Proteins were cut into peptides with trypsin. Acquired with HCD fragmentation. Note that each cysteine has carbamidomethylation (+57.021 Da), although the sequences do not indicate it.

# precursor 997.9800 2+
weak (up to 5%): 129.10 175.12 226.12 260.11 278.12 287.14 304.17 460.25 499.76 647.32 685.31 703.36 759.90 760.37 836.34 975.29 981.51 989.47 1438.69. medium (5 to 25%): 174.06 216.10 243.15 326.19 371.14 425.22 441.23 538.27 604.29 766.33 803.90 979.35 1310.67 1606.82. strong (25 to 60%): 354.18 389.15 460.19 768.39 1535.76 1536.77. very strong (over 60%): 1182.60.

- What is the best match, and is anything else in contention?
  1. [Acetyl]-MSQAPGAQPSPPTVYHER	secure, 99%

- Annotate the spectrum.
  174.06 b1+, 175.12 y1+, 216.10 int. SQ, 226.12 int. QP, 287.14 y2-NH3+, 304.17 y2+, 354.18 int. QAPG, 371.14 b3-H2O+, 389.15 b3+, 441.23 y3+, 460.19 b4+, 538.27 int. PGAQPS, 604.29 y4+, 647.32 y11-NH3++, 685.31 b7+, 703.36 y5+, 768.39 y14++, 803.90 y15++, 989.47 parent-NH3++, 1182.60 y10+, 1310.67 y11+, 1535.76 y14+, 1536.77 y14+ M+1, 1606.82 y15+

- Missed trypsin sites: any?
  Missed cleavages: none.

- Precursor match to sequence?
  By calculation the m/z is 997.9731, which means an error of +6.9 ppm.